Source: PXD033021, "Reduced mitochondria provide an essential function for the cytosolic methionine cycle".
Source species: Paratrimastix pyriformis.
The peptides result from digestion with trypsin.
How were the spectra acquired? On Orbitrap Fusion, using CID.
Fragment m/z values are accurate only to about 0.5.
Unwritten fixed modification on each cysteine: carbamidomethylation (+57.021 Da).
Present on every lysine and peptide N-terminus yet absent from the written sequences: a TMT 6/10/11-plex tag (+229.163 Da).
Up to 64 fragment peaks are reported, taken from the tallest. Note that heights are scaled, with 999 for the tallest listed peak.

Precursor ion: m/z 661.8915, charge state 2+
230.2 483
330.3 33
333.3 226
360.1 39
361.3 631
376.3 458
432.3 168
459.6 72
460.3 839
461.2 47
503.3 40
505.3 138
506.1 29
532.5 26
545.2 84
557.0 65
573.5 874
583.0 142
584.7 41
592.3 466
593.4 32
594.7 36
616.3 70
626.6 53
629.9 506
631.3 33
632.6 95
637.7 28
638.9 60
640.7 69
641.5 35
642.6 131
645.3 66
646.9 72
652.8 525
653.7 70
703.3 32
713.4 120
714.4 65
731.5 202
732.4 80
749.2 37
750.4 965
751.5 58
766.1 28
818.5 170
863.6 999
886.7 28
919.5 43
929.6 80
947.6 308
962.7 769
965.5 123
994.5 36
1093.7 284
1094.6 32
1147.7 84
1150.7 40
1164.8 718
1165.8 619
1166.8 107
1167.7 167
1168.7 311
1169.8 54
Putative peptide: MVLSASEK (very strong, 99%)
Molecular formula: C52[13C]8H105N11[15N]2O17S | Monoisotopic mass: 1321.7681 Da | Explained intensity: 63% | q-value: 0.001 | Order taken from the database: S4-A5
Peak labels:
a1: 333.3
b1: 361.3
y1: 376.3
a2: 432.3
b2: 460.3
b2 iso1: 461.2
y2: 505.3
y2 iso1: 506.1
b3: 573.5
y3: 592.3
y3 iso1: 593.4
a4: 632.6
b4-H2O: 642.6
p-H2O++: 652.8
b5-H2O: 713.4
b5-H2O iso1: 714.4
b5: 731.5
y5: 750.4
y5 iso1: 751.5
b6: 818.5
y6: 863.6
b7-H2O: 929.6
b7: 947.6
y7: 962.7